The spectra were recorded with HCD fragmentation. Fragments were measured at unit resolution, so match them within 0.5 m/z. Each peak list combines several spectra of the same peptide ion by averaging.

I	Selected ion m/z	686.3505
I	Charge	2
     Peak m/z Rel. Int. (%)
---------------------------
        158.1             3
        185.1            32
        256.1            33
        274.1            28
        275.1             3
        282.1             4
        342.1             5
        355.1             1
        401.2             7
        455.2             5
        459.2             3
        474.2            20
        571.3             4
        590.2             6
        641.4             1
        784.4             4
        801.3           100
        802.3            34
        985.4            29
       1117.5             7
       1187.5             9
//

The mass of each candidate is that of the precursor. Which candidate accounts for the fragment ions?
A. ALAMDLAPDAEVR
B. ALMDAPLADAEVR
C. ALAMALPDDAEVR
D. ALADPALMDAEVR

Answer: C

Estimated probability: 99%
Fragment annotation: 274.1 (y2), 474.2 (y4), 801.3 (y7), 401.2 (y7++), 985.4 (y9), 1187.5 (y11), 185.1 (b2), 256.1 (b3), 158.1 (y1-NH3), 784.4 (y7-NH3), 802.3 (y7 isotope)